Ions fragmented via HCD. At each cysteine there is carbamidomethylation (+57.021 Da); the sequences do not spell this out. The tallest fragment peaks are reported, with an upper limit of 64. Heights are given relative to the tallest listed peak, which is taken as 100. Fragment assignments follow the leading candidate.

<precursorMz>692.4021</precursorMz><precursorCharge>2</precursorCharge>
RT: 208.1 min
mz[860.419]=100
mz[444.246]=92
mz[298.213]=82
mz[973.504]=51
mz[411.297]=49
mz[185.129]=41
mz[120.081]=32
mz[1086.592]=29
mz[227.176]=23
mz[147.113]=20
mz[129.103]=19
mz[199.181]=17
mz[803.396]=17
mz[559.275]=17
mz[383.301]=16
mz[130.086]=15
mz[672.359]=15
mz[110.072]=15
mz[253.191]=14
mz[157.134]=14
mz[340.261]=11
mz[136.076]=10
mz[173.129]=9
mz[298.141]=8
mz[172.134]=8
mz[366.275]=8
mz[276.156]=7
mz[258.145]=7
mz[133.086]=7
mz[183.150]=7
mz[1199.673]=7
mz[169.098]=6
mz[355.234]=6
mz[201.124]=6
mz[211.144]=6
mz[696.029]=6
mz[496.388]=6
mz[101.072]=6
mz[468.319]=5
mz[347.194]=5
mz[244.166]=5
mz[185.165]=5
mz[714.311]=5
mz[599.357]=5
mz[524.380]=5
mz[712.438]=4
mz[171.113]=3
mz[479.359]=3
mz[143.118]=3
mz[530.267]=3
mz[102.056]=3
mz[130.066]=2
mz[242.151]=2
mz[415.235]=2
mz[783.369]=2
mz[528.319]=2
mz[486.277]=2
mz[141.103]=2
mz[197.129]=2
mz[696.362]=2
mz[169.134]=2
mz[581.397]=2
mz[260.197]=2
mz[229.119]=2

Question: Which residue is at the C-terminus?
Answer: K, lysine.

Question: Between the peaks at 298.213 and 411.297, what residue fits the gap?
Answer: The spacing comes out at 113.084. That corresponds to leucine or isoleucine (L/I), residue mass 113.084.

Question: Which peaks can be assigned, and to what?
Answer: {"102.06": "imm. E", "129.10": "y_1-H2O", "130.09": "y_1-NH3", "141.10": "internal PA-CO", "143.12": "internal LG-CO", "147.11": "y_1", "157.13": "a_2", "169.10": "internal PA", "171.11": "internal LG", "185.13": "b_2", "199.18": "internal IL-CO", "201.12": "internal LD-CO", "227.18": "internal IL", "229.12": "internal LD", "258.15": "y_2-H2O", "276.16": "y_2", "298.14": "internal PAE", "298.21": "b_3", "340.26": "internal ILL", "347.19": "y_3", "383.30": "a_4", "411.30": "b_4", "415.24": "internal LLGM", "444.25": "y_4", "496.39": "a_5", "524.38": "b_5", "559.28": "y_5", "581.40": "b_6", "672.36": "y_6", "712.44": "b_7", "803.40": "y_7", "860.42": "y_8", "973.50": "y_9", "1086.59": "y_10", "1199.67": "y_11"}

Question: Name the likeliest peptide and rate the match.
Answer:
#1 LAILLGMLDPAEK	0.99

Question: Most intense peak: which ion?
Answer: What appears at m/z 860.419 is y_8, namely the last 8 residues (GMLDPAEK), charge 1+.

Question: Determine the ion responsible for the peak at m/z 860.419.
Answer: The ion y_8 gives the peak at m/z 860.419; it corresponds to the last 8 residues (GMLDPAEK), charge 1+.